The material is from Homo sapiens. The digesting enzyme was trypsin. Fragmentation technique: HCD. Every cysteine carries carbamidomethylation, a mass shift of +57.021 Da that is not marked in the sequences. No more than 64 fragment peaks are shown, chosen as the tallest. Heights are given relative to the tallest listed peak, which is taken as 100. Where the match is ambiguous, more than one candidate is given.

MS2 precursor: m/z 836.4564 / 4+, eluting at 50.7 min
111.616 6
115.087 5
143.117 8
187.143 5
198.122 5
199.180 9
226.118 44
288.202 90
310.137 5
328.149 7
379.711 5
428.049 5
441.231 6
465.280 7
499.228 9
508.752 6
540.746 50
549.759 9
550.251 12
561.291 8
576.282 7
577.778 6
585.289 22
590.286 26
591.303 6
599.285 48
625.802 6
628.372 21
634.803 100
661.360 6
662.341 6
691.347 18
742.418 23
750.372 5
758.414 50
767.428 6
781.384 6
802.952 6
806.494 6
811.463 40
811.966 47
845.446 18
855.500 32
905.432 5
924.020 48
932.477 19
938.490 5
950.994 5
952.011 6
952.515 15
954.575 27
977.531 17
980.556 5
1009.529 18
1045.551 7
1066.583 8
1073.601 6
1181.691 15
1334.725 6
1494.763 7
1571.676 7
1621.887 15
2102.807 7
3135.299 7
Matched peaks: 288.202 is y2 +LR | 628.372 is y5 +PKD | 742.418 is y6 +N | 855.500 is y7 +I | 954.575 is y8 +V | 1181.691 is y10 +NL | 811.463 is y14^2 | 924.020 is y16^2 +PQ | 980.556 is y17^2 +L | 802.952 is y14-NH3^2 | 561.291 is b5-H2O | 662.341 is b6-H2O | 310.137 is int(PTE-H2O) | 328.149 is int(PTE) | 441.231 is int(PTEI) | 811.966 is y14^2 isotope
Plausible peptides:
- Q(deam)GRVHTSTMTVAILPQPTEINLVINPKDLR	50%
- QGRVHTSTMTVAILPQPTEINLVINPKDLR selected as M+1	35%
Protein: Peptide chain release factor 1-like, mitochondrial (MTRF1L, Q9UGC7); Position in protein: 211-240; Species: Homo sapiens